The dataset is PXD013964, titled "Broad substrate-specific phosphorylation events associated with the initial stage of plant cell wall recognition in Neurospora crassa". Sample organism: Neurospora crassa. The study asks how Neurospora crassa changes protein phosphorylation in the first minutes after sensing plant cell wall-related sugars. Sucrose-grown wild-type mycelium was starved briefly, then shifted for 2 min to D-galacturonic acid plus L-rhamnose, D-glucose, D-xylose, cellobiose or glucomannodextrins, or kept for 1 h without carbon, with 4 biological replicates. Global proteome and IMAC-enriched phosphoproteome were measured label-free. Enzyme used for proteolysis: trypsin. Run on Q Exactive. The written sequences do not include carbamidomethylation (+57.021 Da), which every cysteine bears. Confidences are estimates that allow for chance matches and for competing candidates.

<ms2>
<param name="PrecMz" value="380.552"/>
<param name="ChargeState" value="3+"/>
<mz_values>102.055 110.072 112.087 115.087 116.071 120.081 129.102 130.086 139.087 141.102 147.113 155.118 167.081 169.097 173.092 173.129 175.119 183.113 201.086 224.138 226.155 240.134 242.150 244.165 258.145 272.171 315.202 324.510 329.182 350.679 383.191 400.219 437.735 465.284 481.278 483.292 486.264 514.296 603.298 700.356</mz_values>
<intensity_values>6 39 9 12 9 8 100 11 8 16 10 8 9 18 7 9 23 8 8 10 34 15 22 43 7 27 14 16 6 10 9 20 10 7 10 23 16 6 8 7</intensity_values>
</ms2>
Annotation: y1-H2O 129.102 | y1-NH3 130.086 | y1 147.113 | b2-H2O 224.138 | y2-H2O 226.155 | b2 242.150 | y2 244.165 | y6 2+ 329.182 | b4-H2O 465.284 | b4 483.292
Interpretation: LQQITSQPPK (probable, 90%)
Mods: none
Molecular formula: C50H86N14O16
Calculated mass: 1138.6346 Da
Share of listed intensity explained: 42%
Backbone bonds with an ion: 4 of 9
Protein: Histone acetyltransferase (hat-6, Q7S627)
Position in protein: 438-447
Organism: Neurospora crassa
Precursor neutral mass: 1138.634 Da